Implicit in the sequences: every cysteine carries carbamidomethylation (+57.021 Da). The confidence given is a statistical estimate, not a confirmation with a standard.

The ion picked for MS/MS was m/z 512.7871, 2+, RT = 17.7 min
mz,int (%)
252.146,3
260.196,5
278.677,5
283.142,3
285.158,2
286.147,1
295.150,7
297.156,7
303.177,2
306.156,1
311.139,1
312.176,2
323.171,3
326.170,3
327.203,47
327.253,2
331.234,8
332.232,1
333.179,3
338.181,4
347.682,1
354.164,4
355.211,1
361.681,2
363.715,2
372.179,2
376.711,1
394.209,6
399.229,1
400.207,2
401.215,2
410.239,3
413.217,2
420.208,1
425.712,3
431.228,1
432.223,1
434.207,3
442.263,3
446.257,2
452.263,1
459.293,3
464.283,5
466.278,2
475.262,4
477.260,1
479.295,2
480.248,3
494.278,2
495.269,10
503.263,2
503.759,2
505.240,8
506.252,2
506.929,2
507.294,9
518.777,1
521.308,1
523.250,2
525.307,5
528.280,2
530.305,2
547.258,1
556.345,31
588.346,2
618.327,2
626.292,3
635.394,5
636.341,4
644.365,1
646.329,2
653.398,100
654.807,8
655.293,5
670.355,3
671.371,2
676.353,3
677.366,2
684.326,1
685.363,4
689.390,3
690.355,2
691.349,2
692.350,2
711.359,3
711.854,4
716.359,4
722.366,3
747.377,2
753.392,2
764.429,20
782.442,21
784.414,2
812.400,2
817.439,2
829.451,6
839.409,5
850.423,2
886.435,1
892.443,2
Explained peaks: 260.196 -> y2 | 278.677 -> y5++ | 297.156 -> internal-PQA | 323.171 -> internal-PPQ | 327.203 -> y6++ | 331.234 -> y3 | 354.164 -> b3-H2O | 372.179 -> b3 | 394.209 -> internal-PPQA | 410.239 -> internal-PQAI | 442.263 -> y4-NH3 | 459.293 -> y4 | 507.294 -> internal-PPQAI | 556.345 -> y5 | 653.398 -> y6 | 764.429 -> y7-H2O | 782.442 -> y7
Sequence: EIEPPQAIK
ID confidence: almost certain
Modified residues: none
Cleavages seen: 6 of 8
From protein: Protein QmcA (MXAN_3984, Q1D5A9)
Location: 176-184
Organism: Myxococcus xanthus
Measured neutral mass: 1023.560 Da

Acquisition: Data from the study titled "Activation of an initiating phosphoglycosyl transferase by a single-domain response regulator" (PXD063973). The origin of the sample is Myxococcus xanthus DK 1622. Conditions of this sample: strain: DK1622 background; material: cells. Digest: trypsin. Precursors were fragmented using HCD; instrument: Orbitrap Exploris 480.